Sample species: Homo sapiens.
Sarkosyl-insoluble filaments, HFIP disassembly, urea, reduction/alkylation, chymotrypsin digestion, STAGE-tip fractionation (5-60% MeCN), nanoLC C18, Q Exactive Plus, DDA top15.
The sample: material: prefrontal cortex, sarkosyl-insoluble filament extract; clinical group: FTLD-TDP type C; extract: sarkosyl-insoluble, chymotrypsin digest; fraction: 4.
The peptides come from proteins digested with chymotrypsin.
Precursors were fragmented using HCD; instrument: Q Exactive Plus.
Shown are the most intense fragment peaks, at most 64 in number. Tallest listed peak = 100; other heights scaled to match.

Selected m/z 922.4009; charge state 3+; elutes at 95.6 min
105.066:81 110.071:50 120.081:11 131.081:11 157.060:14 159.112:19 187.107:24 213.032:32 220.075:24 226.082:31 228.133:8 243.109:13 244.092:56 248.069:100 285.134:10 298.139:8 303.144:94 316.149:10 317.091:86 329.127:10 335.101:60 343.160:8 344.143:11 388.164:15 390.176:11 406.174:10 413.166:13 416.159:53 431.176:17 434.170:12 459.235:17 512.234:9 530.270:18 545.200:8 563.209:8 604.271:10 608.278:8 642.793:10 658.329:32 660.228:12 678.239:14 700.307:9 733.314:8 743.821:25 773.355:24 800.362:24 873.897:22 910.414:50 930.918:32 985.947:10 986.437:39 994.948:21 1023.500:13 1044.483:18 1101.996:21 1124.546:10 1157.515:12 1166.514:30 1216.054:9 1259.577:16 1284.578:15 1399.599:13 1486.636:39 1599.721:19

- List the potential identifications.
  SC[+57.0215]SVEDVQNFLSDC[+57.0215]TIHDGAAGVHF
Confidence: 99%

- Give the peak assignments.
  110.07 immonium H, 120.08 immonium F, 159.11 internal SV-CO, 187.11 internal SV, 220.08 a2, 228.13 internal VQ, 243.11 internal QN, 244.09 internal DGA, 248.07 b2, 285.13 y2-H2O, 298.14 internal SVE-H2O, 303.14 y2, 316.15 internal SVE, 317.09 b3-H2O, 335.10 b3, 343.16 internal DVQ, 344.14 internal VED, 390.18 internal QNF, 406.17 a4, 416.16 b4-H2O, 431.18 internal SVED, 434.17 b4, 459.24 y4, 530.27 y5, 545.20 b5-H2O, 563.21 b5, 642.79 y12^2, 658.33 y7, 660.23 b6-H2O, 678.24 b6, 700.31 y13^2, 743.82 y14^2, 773.36 y8, 800.36 y15^2, 873.90 y16^2, 910.41 y9, 930.92 y17^2, 985.95 y18-H2O^2, 986.44 y18-NH3^2, 994.95 y18^2, 1023.50 y10, 1044.48 y19^2, 1102.00 y20^2, 1124.55 y11, 1157.52 y21-H2O^2, 1166.51 y21^2, 1216.05 y22^2, 1259.58 y23^2, 1284.58 y12, 1399.60 y13, 1486.64 y14, 1599.72 y15

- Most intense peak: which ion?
  The ion b2 gives the peak at m/z 248.069; it corresponds to the first 2 residues (SC), charge 1+.

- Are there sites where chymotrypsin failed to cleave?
  Number missed: 2, directly after F10 and L11.